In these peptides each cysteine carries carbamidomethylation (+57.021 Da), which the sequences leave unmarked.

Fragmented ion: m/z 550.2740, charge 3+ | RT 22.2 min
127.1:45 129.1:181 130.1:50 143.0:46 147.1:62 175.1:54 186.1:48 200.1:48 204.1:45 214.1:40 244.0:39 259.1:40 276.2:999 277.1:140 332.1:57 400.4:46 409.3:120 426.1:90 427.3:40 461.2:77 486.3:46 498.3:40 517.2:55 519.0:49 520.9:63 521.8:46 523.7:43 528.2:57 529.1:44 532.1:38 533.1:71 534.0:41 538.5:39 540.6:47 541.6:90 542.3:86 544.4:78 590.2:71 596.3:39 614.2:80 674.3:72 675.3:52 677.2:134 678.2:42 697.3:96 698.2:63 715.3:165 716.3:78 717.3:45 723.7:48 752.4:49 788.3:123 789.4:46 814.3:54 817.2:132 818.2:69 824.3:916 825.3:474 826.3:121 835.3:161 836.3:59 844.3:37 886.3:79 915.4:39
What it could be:
  KLQEDTVGTSEEGAGK - confident
Elemental formula: C67H113N19O29
Monoisotopic mass: 1647.7952 Da
Backbone bonds with an ion: 9 of 15
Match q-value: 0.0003
From protein: DUF924-domain-containing protein (A0A913Y268)
Residues: 138-153
Species: Exaiptasia diaphana
Precursor neutral mass: 1647.800 Da
Residues the ladder does not order: K1-D5, G8-T9, G13-A14
Assignments:
129.1  y1-H2O
147.1  y1
204.1  y2
214.1  a2
332.1  y4
409.3  y9-H2O++
461.2  y5
590.2  y6
614.2  b5
677.2  y7
678.2  y7 isotope
697.3  b6-H2O
715.3  b6
716.3  b6 isotope
814.3  b7
835.3  y9
836.3  y9 isotope

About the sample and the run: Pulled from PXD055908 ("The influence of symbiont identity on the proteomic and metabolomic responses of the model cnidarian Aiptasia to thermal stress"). Sample species: Exaiptasia diaphana. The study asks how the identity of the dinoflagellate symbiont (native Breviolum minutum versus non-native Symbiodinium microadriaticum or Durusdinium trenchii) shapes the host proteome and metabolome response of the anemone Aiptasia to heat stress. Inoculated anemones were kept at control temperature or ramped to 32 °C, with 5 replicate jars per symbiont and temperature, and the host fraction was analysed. Sample details: material: host tissue fraction (symbionts removed). Digestion was done with trypsin. Peptides were fragmented with HCD and the spectra were recorded on Orbitrap Fusion Lumos. Fragment tolerance: 0.5 m/z.